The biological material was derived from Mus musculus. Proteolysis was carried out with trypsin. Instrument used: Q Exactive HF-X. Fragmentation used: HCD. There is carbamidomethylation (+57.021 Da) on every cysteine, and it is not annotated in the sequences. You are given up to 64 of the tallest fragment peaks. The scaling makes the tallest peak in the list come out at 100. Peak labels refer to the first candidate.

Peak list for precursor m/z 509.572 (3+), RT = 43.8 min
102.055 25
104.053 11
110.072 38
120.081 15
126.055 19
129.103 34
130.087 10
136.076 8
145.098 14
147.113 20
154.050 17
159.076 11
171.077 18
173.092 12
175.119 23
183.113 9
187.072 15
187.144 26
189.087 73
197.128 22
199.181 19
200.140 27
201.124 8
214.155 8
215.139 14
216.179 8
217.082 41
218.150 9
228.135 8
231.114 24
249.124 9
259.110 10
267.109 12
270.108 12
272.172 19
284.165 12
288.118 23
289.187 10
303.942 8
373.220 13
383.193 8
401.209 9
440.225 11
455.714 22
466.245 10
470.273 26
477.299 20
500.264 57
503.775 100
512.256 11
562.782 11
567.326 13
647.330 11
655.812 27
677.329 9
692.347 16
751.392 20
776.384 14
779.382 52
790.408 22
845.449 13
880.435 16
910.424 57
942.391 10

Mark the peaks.
* 189.087 = a2
* 910.424 = y8
* 779.382 = y7
* 217.082 = b2
* 655.812 = y12++
* 102.055 = imm(E)
* 175.119 = y1
* 288.118 = int(GET)
* 455.714 = y8++
* 692.347 = y6
* 270.108 = int(GET-H2O)
* 562.782 = y10++
* 512.256 = y9++
* 104.053 = imm(M)

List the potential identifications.
SEGETIMSSNMGKR (prob. 99%)

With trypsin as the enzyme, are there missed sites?
Count: 1. Location: after K13.